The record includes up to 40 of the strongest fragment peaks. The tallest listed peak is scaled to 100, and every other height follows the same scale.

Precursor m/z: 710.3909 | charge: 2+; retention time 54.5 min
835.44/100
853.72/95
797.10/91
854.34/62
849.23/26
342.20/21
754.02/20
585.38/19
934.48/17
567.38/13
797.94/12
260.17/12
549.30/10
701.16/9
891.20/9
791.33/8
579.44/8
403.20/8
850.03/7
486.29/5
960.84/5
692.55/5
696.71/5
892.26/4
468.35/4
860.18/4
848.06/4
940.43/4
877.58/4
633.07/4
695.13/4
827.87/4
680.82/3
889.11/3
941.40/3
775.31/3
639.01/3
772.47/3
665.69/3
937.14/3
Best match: ATTVIVPDYQLSL [tentative]
Ion assignments:
  468.35 b(5)-H2O
  486.29 b(5)
  567.38 b(6)-H2O
  585.38 b(6)
  701.16 precursor-H2O++
  835.44 y(7)
  934.48 y(8)

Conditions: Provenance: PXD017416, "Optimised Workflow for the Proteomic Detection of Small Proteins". Sample origin: Bacillus subtilis subsp. subtilis str. 168. Conditions of this sample: strain: 168 trp+; material: cells (intracellular proteins); extract: Lys-C digest; method: LTQ Orbitrap Elite, CID. Dissociation method: CID. The fragment scans are low resolution (about ±0.5 m/z).